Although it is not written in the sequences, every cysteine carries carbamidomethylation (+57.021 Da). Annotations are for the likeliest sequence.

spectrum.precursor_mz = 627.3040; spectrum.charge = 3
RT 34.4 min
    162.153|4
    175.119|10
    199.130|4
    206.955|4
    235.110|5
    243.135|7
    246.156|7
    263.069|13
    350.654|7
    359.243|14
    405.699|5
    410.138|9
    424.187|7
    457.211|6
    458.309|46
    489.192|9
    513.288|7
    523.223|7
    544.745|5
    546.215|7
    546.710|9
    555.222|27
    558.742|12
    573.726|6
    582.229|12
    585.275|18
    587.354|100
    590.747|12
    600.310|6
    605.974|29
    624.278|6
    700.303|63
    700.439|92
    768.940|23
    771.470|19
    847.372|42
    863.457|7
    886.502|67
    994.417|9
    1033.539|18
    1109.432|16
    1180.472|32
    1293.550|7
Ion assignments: 175.119 [y1] | 246.156 [y2] | 359.243 [y3] | 458.309 [y4] | 587.354 [y5] | 700.439 [y6] | 771.470 [y7] | 886.502 [y8] | 1033.539 [y9] | 457.211 [b4] | 585.275 [b5] | 700.303 [b6] | 350.654 [b6^2] | 847.372 [b7] | 424.187 [b7^2] | 994.417 [b8] | 1109.432 [b9] | 555.222 [b9^2] | 1180.472 [b10] | 590.747 [b10^2] | 1293.550 [b11] | 489.192 [b8-NH3^2] | 546.215 [b9-H2O^2] | 546.710 [b9-NH3^2] | 582.229 [b10-NH3^2] | 605.974 [precursor-CH4SO^3] | 243.135 [int LE] | 263.069 [int M(ox)D] | 410.138 [int DFM(ox)]
Match: ARDNQDFM(ox)DALEVIAR
Confidence: 99%
Precursor error: +0.4 ppm
Backbone bonds with an ion: 12 of 15
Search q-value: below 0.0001
Protein match: Transcription termination/antitermination protein NusA (nusA, A0A0D8FWS4)
Species: Ferrimicrobium acidiphilum
Neutral mass: 1878.890 Da

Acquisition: In terms of species, the sample is from Ferrimicrobium acidiphilum DSM 19497. Sample details: strain: DSM 19497; material: cells. The enzyme used for digestion was trypsin. Acquired on Orbitrap Fusion with HCD.